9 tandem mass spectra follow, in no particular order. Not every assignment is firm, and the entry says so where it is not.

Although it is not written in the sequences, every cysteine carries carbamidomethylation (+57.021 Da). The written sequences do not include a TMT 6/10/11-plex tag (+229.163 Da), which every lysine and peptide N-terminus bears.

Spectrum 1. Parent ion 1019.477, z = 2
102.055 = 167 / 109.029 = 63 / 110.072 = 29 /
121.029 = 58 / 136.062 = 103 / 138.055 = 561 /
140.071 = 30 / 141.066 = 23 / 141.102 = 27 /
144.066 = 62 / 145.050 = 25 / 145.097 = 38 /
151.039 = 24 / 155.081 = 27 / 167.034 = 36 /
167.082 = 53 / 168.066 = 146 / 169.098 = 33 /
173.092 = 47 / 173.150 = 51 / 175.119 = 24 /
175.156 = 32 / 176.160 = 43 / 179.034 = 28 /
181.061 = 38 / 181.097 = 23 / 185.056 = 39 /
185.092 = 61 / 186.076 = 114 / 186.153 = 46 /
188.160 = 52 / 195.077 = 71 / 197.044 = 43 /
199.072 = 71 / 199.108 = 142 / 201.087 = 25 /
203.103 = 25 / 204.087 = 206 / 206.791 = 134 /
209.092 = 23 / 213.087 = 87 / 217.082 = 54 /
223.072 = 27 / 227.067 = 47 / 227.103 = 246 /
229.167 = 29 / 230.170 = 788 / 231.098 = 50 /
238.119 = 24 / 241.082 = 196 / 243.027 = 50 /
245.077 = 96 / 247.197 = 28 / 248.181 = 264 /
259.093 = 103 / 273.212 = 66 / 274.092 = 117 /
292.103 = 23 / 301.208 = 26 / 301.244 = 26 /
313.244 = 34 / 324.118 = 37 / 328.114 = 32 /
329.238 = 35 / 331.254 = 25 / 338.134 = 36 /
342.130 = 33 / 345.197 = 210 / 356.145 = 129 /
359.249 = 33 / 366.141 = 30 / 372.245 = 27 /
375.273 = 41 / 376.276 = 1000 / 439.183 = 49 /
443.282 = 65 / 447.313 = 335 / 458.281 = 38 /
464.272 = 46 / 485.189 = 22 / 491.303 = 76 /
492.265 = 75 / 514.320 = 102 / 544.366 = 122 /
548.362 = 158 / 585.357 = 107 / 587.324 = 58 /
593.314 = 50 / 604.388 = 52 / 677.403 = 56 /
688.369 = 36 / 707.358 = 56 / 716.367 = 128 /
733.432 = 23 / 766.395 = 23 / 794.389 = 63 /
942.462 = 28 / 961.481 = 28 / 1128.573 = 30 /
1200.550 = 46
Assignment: DFTNSS[Phospho]SQEEIDK (confidence 50%); DFTNSSS[Phospho]QEEIDK (confidence 45%)
The doubt is over which residue is modified.
Organism: Homo sapiens; Observed mass: 2036.939 Da
Assigned peaks (best match):
376.276: y1
491.303: y2
604.388: y3
733.432: y4
345.197: b1
492.265: b2
593.314: b3
707.358: b4
794.389: b5
359.249: y1-NH3
464.272: a2
766.395: a5
102.055: imm. E
230.170: whole tag

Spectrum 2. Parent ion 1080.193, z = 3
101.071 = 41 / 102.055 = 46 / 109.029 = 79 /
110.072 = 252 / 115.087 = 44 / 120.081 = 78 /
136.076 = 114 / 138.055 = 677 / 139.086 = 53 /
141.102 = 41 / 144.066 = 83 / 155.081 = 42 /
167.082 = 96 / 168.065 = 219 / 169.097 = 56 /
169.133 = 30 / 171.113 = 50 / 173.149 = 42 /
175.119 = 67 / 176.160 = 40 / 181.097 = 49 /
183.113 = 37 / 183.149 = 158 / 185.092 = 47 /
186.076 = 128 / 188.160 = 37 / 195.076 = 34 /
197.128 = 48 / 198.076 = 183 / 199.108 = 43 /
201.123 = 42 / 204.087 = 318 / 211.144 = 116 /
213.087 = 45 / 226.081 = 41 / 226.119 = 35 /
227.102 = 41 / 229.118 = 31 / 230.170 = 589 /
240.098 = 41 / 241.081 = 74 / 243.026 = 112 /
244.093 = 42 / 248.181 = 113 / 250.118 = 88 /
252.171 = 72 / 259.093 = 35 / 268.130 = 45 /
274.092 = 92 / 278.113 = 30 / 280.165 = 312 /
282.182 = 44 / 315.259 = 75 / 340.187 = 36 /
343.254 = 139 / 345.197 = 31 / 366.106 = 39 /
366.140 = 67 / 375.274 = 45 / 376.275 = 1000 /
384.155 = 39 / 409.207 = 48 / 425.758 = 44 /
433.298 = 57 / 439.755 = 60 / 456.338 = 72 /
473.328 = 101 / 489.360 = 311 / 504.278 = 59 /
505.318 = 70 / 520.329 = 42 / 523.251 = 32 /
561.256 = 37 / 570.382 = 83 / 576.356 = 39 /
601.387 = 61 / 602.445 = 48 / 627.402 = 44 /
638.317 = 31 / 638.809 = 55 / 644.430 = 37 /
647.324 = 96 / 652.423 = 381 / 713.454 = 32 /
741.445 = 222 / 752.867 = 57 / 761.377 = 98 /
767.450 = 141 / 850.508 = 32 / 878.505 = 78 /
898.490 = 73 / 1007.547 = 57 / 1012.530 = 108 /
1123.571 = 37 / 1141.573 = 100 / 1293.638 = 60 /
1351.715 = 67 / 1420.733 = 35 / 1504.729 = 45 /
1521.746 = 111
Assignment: not identified
Observed mass: 3237.557 Da

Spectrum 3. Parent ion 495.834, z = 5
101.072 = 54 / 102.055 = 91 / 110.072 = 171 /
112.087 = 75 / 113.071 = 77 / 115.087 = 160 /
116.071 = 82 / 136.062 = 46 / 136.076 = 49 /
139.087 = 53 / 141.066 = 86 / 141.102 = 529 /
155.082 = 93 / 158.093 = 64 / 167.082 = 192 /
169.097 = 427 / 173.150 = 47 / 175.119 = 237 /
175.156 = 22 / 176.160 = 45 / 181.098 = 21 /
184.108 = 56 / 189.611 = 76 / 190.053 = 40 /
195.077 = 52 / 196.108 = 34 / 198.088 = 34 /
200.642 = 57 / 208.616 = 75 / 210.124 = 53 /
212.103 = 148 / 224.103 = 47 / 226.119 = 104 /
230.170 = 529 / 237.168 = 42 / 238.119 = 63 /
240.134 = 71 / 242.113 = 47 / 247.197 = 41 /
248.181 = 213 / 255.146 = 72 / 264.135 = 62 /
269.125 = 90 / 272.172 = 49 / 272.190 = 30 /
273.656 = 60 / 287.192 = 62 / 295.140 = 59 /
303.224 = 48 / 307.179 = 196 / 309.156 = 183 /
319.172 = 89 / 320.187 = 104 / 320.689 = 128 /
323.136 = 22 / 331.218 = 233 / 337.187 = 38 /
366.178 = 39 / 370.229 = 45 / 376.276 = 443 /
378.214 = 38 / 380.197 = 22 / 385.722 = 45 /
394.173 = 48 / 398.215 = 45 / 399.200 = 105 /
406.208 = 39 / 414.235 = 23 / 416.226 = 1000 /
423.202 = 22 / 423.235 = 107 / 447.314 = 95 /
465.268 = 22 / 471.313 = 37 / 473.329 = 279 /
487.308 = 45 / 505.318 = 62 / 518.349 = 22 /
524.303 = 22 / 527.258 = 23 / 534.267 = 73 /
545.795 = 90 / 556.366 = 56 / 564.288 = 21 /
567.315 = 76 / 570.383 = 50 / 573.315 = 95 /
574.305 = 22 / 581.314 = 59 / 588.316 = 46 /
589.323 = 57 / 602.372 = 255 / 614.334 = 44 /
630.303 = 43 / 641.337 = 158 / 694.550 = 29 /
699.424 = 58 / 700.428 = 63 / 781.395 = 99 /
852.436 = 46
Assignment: TPADRGPS[Phospho]PAPAPAAS[Phospho]PQPGSR at M+1 (confidence 99%)
Chemical formula: C96[13C]4H163N30[15N]O38P2; Monoisotopic mass: 2473.1355 Da; Organism: Homo sapiens; Observed mass: 2474.134 Da (M+1 peak)
Assigned peaks:
175.119: y1
319.172: y3
416.226: y4
208.616: y4++
641.337: y6
331.218: b1
614.334: b4
385.722: b5++
414.235: b6++
630.303: b10++
158.093: y1-NH3
398.215: y4-H2O
399.200: y4-NH3
527.258: y5-NH3
264.135: y5-NH3++
781.395: y8-H3PO4
852.436: y9-H3PO4
545.795: b9-H3PO4++
581.314: b10-H3PO4++
303.224: a1
471.313: a3
224.103: int. PGS-H2O
240.134: int. APA
242.113: int. PGS
337.187: int. PAPA
380.197: int. PQPG
101.072: imm. Q
112.087: imm. R-NH3
230.170: whole tag

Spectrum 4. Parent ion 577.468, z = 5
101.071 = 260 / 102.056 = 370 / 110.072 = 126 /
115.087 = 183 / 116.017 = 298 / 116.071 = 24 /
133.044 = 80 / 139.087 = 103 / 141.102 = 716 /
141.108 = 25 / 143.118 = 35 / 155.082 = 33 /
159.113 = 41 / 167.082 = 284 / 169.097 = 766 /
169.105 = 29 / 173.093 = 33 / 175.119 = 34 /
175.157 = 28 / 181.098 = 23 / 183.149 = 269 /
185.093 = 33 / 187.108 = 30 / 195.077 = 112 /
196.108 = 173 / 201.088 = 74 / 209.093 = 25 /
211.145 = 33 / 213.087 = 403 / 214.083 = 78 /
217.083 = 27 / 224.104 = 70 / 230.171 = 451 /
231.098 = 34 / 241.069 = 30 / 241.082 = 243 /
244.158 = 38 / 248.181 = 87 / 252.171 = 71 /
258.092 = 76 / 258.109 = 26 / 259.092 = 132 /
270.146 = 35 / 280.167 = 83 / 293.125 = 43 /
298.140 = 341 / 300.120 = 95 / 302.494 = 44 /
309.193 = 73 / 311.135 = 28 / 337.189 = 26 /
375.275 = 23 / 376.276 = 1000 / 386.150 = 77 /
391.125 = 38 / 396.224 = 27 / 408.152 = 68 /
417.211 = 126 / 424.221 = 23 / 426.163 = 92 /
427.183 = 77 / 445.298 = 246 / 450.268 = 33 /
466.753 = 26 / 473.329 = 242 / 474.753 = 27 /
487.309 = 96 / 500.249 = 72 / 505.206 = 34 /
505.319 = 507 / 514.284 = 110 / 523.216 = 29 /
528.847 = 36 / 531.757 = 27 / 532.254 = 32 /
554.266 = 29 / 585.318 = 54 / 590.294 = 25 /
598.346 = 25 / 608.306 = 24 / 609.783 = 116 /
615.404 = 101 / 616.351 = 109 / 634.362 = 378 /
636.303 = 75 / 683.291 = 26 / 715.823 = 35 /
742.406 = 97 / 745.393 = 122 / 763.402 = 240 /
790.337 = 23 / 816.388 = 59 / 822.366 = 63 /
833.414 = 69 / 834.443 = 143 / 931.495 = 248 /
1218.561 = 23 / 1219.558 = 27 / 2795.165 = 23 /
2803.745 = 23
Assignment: no confident match
Observed mass: 2882.304 Da

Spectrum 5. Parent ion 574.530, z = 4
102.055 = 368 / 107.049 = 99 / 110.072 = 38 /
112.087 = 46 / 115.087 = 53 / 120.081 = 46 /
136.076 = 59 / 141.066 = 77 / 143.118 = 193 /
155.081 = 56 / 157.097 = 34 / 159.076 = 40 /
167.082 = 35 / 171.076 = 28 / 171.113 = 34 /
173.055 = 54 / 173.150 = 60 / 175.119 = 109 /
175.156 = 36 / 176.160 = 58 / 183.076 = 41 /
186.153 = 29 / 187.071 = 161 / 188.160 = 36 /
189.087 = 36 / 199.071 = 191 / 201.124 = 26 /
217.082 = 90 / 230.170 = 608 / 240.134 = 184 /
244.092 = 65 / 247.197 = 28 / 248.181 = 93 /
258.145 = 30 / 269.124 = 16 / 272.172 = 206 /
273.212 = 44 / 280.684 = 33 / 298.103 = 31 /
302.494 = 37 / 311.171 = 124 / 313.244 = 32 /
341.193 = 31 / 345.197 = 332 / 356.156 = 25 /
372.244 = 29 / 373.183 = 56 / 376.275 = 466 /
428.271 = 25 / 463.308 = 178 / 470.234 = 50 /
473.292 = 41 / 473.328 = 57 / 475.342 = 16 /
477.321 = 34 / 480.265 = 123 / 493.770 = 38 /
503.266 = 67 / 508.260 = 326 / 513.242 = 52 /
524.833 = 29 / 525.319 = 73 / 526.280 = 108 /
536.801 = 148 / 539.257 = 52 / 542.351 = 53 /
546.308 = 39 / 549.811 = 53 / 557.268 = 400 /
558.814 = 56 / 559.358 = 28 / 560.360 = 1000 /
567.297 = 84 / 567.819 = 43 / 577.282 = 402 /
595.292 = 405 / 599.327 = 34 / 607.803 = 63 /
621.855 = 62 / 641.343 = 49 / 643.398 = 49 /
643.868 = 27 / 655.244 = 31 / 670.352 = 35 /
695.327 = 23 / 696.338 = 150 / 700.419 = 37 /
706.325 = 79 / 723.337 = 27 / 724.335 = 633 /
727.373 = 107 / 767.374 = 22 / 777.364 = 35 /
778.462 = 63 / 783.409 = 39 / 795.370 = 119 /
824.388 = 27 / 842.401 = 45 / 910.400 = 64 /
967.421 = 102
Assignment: not identified
Observed mass: 2294.091 Da

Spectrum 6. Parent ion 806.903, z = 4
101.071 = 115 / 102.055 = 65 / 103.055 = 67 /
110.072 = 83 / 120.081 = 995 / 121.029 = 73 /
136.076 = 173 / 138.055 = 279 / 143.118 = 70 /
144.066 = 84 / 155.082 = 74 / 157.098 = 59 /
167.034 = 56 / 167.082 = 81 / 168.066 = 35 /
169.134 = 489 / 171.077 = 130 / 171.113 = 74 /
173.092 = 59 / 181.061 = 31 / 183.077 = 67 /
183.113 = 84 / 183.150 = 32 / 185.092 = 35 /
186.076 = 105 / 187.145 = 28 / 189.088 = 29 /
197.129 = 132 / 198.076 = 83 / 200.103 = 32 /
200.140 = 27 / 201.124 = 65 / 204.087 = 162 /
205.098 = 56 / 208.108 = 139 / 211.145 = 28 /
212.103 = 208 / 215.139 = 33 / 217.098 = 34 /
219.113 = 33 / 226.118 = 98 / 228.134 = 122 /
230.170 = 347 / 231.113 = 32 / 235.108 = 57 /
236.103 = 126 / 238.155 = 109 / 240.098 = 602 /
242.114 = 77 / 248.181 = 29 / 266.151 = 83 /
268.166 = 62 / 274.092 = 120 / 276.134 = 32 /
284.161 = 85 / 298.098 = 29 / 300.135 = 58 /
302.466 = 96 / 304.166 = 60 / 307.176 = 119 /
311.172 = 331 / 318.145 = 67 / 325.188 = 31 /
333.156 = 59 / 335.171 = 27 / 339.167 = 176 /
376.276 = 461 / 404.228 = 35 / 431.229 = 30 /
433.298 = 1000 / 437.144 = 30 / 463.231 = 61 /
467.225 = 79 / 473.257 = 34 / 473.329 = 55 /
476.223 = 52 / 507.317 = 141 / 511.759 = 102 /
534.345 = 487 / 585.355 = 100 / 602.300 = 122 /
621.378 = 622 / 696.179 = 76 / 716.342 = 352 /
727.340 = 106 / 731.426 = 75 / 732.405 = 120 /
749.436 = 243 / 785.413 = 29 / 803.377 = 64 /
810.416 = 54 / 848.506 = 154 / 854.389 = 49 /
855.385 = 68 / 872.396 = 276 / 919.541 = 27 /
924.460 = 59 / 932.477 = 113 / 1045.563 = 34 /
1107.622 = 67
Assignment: unidentified
Observed mass: 3223.583 Da

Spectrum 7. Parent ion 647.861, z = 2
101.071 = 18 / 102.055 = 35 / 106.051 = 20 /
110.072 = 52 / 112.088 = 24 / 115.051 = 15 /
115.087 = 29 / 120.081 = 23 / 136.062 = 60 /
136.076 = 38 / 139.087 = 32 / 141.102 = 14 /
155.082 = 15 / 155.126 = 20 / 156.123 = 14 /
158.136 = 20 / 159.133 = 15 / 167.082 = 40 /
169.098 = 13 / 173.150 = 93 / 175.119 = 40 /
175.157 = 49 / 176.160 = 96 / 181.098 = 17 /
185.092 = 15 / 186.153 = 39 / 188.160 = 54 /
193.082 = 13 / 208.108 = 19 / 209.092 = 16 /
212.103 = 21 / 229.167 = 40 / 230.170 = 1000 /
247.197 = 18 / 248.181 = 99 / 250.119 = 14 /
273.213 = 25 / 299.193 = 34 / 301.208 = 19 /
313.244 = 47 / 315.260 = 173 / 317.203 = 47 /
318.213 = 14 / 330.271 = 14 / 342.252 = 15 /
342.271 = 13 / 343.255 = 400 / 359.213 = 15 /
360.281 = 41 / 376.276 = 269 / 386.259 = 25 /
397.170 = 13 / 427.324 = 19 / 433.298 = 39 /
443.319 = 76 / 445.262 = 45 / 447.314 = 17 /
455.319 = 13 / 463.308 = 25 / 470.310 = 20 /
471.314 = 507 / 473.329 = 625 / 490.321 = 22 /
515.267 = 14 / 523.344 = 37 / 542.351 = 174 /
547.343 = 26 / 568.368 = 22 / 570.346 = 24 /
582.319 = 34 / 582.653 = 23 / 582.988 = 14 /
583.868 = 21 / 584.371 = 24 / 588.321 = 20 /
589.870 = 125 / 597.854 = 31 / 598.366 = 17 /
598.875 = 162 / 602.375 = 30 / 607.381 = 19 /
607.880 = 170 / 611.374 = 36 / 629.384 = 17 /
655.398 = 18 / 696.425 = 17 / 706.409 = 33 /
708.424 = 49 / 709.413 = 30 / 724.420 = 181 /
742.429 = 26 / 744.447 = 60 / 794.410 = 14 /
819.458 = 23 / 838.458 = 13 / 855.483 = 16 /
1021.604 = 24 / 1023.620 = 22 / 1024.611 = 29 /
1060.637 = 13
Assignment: LQPSS[Phospho]PK (confidence 98%)
Chemical formula: C49[13C]8H98N11[15N]2O18P; Monoisotopic mass: 1293.7099 Da; Organism: Homo sapiens; Observed mass: 1293.707 Da
Assigned peaks:
376.276: y1
473.329: y2
343.255: b1
471.314: b2
568.368: b3
655.398: b4
455.319: y2-H2O
542.351: y3-H3PO4
629.384: y4-H3PO4
724.420: b5-H3PO4
315.260: a1
443.319: a2
598.875: precursor-H3PO4++
167.082: int. PS-H2O
185.092: int. PS
101.071: imm. Q
230.170: whole tag

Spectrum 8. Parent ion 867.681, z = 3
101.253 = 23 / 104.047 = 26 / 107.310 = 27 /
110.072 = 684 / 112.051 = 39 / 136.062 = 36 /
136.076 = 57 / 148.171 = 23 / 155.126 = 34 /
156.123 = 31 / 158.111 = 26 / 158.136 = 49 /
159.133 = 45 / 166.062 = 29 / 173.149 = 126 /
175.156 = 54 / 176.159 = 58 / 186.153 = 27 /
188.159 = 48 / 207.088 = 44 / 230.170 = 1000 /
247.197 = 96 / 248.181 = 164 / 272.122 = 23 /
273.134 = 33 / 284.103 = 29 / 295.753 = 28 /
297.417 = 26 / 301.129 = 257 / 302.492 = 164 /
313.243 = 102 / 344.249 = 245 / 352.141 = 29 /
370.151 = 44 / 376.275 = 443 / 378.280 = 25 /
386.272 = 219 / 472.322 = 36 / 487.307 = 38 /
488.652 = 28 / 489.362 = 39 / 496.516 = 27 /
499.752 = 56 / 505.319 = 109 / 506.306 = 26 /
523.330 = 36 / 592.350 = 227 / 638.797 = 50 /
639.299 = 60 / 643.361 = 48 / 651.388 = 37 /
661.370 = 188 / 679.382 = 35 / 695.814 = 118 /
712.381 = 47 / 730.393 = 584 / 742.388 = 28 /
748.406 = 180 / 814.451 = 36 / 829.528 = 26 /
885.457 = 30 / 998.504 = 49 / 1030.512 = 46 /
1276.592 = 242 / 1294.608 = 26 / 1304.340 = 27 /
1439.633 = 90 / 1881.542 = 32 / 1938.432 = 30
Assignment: not identified
Observed mass: 2600.021 Da

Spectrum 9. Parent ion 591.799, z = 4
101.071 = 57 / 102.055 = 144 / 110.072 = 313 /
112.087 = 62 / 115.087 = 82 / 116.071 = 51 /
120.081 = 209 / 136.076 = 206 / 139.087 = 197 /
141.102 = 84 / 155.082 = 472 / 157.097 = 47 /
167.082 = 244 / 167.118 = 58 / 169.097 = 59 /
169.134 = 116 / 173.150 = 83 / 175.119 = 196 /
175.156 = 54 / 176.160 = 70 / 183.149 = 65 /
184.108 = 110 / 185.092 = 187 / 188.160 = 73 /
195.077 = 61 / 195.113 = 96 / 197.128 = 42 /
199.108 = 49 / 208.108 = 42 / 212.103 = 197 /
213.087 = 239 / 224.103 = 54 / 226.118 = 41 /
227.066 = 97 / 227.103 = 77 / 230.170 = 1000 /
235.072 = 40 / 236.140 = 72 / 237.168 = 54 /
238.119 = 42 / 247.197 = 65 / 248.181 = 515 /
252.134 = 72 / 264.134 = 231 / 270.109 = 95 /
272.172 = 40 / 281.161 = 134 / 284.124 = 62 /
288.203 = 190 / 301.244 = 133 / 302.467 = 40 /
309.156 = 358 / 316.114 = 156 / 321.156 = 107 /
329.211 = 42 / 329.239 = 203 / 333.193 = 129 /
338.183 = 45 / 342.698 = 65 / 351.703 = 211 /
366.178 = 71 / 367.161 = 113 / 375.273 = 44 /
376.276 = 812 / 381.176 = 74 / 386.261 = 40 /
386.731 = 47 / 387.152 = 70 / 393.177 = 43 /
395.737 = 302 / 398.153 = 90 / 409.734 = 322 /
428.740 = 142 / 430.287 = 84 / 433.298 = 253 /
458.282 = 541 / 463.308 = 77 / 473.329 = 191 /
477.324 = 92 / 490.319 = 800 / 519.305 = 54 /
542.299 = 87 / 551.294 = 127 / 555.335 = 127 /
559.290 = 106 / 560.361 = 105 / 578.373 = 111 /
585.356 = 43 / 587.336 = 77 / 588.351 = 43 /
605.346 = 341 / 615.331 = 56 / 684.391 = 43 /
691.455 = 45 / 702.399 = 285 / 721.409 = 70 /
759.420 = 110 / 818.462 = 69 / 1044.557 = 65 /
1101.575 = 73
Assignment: VEPPS[Phospho]PPEGPPNPGPDGGK at M+1 (confidence 99%)
Chemical formula: C96[13C]8H162N23[15N]2O35P; Monoisotopic mass: 2362.1612 Da; Organism: Homo sapiens; Observed mass: 2363.167 Da (M+1 peak)
Assigned peaks:
376.276: y1
433.298: y2
490.319: y3
605.346: y4
702.399: y5
351.703: y5++
759.420: y6
428.740: y7++
329.239: b1
458.282: b2
555.335: b3
587.336: y4-H2O
684.391: y5-H2O
342.698: y5-H2O++
721.409: b5-H3PO4
818.462: b6-H3PO4
1044.557: b8-H3PO4
1101.575: b9-H3PO4
301.244: a1
430.287: a2
252.134: int. GPP
270.109: int. GPD
284.124: int. PEG
309.156: int. PPN
366.178: int. GPPN
367.161: int. PGPD
381.176: int. PPEG
102.055: imm. E
230.170: whole tag

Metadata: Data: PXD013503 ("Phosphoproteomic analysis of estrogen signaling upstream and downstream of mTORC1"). Taxon: Homo sapiens. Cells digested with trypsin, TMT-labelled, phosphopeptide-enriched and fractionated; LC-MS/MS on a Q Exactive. Source instrument: Q Exactive.